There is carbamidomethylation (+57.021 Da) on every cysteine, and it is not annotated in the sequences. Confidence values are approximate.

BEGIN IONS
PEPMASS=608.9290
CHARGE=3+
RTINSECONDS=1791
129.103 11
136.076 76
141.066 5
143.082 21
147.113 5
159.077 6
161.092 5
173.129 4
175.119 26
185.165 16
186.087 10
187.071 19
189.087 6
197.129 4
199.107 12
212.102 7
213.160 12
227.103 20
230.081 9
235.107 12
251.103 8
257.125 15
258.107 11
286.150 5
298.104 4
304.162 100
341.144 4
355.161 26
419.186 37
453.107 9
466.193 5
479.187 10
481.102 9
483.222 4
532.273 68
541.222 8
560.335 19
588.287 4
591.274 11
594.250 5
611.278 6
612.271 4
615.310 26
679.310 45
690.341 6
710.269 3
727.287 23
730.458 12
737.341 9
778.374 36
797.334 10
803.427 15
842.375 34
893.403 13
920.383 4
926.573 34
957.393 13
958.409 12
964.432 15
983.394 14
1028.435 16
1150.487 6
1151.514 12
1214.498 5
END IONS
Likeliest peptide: AANPEQGEADYM[+15.9949]LDER - 0.99
Molecular formula: C74H113N21O31S
Theoretical neutral mass: 1823.7632 Da
Precursor mass error: +1.1 ppm
Share of listed intensity explained: 68%
Backbone bonds with an ion: 12 of 15
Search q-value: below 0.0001
Source protein: Golgi SNAP receptor complex member 1 (SMACR_04363, A0A8S9A498)
Order not fixed by the main ion series: P4-E5, G7-E8
Matched peaks: Y immonium at 136.076 | b2+ at 143.082 | internal GE-CO at 159.077 | y1+ at 175.119 | internal AN at 186.087 | internal GE at 187.071 | internal PE-CO at 199.107 | internal NP at 212.102 | internal PE at 227.103 | b3+ at 257.125 | internal EQ at 258.107 | y2-H2O+ at 286.150 | y2+ at 304.162 | internal NPE at 341.144 | internal PEQ at 355.161 | y3+ at 419.186 | b5-NH3+ at 466.193 | b5+ at 483.222 | y4+ at 532.273 | internal PEQGE at 541.222 | b6-NH3+ at 594.250 | b6+ at 611.278 | y5-CH4SO+ at 615.310 | y5+ at 679.310 | y6-CH4SO+ at 778.374 | y6+ at 842.375 | y7-CH4SO+ at 893.403 | y7+ at 957.393 | y8-CH4SO+ at 964.432 | y8+ at 1028.435 | y10+ at 1214.498

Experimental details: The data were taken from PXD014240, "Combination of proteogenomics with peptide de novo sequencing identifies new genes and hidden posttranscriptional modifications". The sample was prepared from Sordaria macrospora. Conditions of this sample: strain: R19027 (wild type); genotype: wild type; genome: PRJNA391581; material: mycelium; time: 7 days; medium: BMM liquid medium; method: trypsin digestion, pH 8. Proteolytic enzyme: trypsin.